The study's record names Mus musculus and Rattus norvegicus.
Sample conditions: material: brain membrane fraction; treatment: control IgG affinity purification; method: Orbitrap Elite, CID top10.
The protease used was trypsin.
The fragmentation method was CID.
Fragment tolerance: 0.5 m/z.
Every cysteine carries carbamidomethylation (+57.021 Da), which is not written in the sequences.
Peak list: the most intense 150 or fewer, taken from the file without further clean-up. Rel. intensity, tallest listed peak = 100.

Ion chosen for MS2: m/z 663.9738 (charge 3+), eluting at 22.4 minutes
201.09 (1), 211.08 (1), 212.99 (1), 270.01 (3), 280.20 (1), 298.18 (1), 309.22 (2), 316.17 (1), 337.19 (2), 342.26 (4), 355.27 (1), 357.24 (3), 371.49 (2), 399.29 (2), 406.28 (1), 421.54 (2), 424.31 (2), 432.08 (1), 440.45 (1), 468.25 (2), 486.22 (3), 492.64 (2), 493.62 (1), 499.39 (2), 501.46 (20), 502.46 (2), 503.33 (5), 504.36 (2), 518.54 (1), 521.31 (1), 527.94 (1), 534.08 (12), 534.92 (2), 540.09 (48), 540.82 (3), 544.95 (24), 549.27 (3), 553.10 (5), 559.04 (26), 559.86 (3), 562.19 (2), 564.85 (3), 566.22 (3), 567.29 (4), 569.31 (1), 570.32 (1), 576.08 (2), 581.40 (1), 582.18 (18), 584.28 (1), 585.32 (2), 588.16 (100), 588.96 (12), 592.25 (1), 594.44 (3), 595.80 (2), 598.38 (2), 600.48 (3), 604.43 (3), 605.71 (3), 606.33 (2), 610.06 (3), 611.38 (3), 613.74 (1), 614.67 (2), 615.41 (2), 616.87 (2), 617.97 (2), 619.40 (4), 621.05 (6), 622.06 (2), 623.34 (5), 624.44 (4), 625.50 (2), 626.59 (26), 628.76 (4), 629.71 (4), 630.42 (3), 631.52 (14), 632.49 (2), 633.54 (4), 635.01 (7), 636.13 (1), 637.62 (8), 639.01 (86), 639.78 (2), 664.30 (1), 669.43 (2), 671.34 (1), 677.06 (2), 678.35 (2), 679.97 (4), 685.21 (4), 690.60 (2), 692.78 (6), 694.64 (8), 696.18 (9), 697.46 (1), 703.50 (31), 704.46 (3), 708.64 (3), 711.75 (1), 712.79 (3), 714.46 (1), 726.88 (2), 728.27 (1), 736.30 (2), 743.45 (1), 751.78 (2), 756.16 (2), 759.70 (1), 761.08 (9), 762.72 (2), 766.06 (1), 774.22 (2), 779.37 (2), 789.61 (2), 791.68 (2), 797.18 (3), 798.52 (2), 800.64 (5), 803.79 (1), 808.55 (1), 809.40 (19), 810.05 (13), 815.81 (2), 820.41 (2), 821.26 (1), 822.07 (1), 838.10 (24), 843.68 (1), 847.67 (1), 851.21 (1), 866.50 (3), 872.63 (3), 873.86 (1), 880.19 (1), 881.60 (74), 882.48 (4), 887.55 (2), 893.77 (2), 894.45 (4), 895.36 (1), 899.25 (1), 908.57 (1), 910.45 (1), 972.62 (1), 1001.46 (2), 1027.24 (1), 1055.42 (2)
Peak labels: 503.33 y5, 631.52 y6 +K, 501.46 y10++, 544.95 y11++ +S, 639.01 y13++ +TS, 703.50 y14++ +E, 761.08 y15++ +N(+0.98), 809.40 y16++ +P, 540.09 y16+++, 838.10 y17++ +G, 559.04 y17+++, 881.60 y18++ +S, 582.18 y18-H2O+++, 567.29 b6-H2O, 696.18 b7-H2O, 588.16 y12++ or y18+++, 504.36 y5 isotope, 632.49 y6 isotope
Potential peptides:
1. EVSGPN(+0.98)ETSSPGSEKPSGSR | fairly confident
Chemical formula: C79H128N24O36
Mass error: +3.6 ppm
Explained intensity: 60%
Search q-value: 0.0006
Source protein: SRC kinase signaling inhibitor 1 (Srcin1, Q9QWI6)
Residues: 1213-1232
Species: Mus musculus
Precursor neutral mass: 1988.900 Da